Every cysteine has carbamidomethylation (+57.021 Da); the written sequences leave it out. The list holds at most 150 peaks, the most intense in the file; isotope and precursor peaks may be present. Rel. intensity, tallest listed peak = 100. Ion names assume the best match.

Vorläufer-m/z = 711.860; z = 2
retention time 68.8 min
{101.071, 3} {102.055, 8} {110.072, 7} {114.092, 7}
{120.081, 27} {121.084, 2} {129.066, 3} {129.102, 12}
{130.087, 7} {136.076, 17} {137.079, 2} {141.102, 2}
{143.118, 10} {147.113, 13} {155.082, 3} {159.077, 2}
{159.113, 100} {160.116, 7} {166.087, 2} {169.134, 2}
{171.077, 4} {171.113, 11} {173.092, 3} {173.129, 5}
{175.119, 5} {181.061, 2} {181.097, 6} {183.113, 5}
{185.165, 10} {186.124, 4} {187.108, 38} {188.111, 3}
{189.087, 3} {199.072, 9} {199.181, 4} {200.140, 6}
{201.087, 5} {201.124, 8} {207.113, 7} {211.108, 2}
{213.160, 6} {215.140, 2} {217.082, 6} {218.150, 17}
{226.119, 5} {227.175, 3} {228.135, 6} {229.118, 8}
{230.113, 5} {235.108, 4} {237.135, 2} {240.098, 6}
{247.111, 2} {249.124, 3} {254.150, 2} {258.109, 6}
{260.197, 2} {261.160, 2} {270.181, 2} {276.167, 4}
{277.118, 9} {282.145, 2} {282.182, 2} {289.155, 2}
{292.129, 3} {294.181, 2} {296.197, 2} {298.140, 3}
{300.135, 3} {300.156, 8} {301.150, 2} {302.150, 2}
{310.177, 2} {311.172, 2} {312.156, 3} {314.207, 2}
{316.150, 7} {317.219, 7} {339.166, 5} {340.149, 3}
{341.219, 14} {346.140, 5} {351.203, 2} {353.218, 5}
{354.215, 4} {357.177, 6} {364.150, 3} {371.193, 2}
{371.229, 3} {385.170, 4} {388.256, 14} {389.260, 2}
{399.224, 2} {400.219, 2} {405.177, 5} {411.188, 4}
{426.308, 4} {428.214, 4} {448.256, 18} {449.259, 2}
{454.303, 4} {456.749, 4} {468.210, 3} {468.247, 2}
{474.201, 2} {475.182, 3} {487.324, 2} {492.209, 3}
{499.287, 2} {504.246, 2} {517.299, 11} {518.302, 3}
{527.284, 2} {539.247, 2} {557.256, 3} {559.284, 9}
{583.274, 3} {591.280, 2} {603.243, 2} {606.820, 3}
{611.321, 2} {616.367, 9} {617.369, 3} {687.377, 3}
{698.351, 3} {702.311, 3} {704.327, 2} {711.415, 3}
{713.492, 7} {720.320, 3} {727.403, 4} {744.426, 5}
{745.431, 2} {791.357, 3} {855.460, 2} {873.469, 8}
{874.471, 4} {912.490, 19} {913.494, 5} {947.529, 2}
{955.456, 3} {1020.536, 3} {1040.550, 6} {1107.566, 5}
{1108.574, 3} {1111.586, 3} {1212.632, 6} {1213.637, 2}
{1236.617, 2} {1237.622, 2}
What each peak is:
| m/z | ion |
|---|---|
| 101.071 | Q immonium |
| 102.055 | E immonium |
| 120.081 | F immonium |
| 121.084 | F immonium 13C |
| 129.102 | y1-H2O |
| 130.087 | y1-NH3 |
| 143.118 | internal AV-CO |
| 147.113 | y1 |
| 159.113 | a2 |
| 160.116 | a2 13C |
| 171.113 | internal AV |
| 173.092 | internal EA-CO |
| 187.108 | b2 |
| 188.111 | b2 13C |
| 189.087 | internal ES-CO |
| 199.072 | internal ES-H2O |
| 200.140 | y2-H2O |
| 201.087 | internal EA |
| 201.124 | y2-NH3 |
| 207.113 | internal SF-CO |
| 211.108 | internal VE-H2O |
| 217.082 | internal ES |
| 218.150 | y2 |
| 228.135 | internal QV |
| 229.118 | internal VE |
| 230.113 | internal EQ-CO |
| 235.108 | internal SF |
| 240.098 | internal EQ-H2O |
| 249.124 | internal FE-CO |
| 258.109 | internal EQ |
| 277.118 | internal FE |
| 282.145 | internal VEA-H2O |
| 298.140 | b3-H2O |
| 300.156 | internal VEA |
| 316.150 | b3 |
| 317.219 | y3 |
| 339.166 | internal EQV-H2O |
| 346.140 | internal ESF-H2O |
| 357.177 | internal EQV |
| 364.150 | internal ESF |
| 371.193 | internal EAVA |
| 371.229 | y4-NH3 |
| 385.170 | b4-H2O |
| 388.256 | y4 |
| 389.260 | y4 13C |
| 399.224 | internal VEAV |
| 405.177 | internal FEQ |
| 428.214 | internal QVEA |
| 492.209 | internal SFEQ |
| 499.287 | y5-H2O |
| 504.246 | internal FEQV |
| 517.299 | y5 |
| 518.302 | y5 13C |
| 616.367 | y6 |
| 617.369 | y6 13C |
| 727.403 | y7-NH3 |
| 744.426 | y7 |
| 745.431 | y7 13C |
| 855.460 | y8-H2O |
| 873.469 | y8 |
| 874.471 | y8 13C |
| 1020.536 | y9 |
| 1107.566 | y10 |
| 1108.574 | y10 13C |
| 1236.617 | y11 |
| 1237.622 | y11 13C |
Putative peptide: SVESFEQVEAVAK (confident, 99%)
Modifications: none
Molecular formula: C62H99N15O23
Theoretical neutral mass: 1421.7038 Da
Intensity explained: 61%
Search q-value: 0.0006
Observed mass: 1421.705 Da
Termini: one end was not made by the enzyme
Order taken from the database: S1-V2

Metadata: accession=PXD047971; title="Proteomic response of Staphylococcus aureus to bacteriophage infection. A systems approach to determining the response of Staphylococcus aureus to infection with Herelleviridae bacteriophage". The sample under study is from Staphylococcus aureus. The study asks how a phage-resistant clinical Staphylococcus aureus strain of sequence type 239 responds to infection with a Herelleviridae phage. Exponential cultures were either infected with phage vB_SauM-515A1 at MOI 10 or left uninfected for 30 min, in three biological replicates, and analysed by proteomics alongside transcriptomics. Experimental condition: strain: SA191REV (sequence type 239); material: cells; medium: LB. The enzyme used for digestion was trypsin. Spectra from Q Exactive HF.